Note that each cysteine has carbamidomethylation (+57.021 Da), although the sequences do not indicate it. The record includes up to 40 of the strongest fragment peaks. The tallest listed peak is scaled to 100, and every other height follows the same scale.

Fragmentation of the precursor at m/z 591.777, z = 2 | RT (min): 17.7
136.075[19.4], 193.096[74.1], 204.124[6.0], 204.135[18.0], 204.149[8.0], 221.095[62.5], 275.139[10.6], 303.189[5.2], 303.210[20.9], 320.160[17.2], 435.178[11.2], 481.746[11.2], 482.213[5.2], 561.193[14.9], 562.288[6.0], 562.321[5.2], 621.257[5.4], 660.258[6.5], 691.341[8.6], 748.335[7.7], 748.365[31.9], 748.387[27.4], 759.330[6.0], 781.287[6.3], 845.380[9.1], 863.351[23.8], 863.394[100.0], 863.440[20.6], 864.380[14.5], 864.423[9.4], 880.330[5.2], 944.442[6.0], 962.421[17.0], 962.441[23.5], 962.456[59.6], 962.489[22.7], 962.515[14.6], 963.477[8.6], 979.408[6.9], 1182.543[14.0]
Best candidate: GYVDGECVVGK
How sure: high
Formula: C50H79N13O18S; Theoretical neutral mass: 1181.5387 Da; Matched intensity: 58%; Backbone bonds with an ion: 7 of 10; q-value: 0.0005; Measured neutral mass: 1181.539 Da
Fragment annotation: y(8) at 863.394; a(2) at 193.096; b(2) at 221.095; y(9) at 962.456; y(7) at 748.365; Y immonium at 136.075; y(2) at 204.135; b(3) at 320.160; p at 1182.543; y(8)-H2O at 845.380; y(6) at 691.341; b(9) at 979.408; b(7) at 781.287; y(9)-H2O at 944.442; b(6) at 621.257

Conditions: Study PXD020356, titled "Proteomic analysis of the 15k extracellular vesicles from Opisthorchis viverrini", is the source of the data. The material is from Opisthorchis viverrini. The study characterises the proteome of the larger extracellular vesicles (microvesicles pelleting at 15,000 g) released by the liver fluke Opisthorchis viverrini. Vesicles were split into surface-exposed peptides, luminal cargo and membrane-associated proteins, and each fraction was analysed by LC-MS/MS. Recorded for this sample: material: extracellular vesicles pelleting at 15,000 g (microvesicles); extract: EV cargo (luminal) proteins. Digestion enzyme: trypsin. The spectra were recorded on TripleTOF 6600.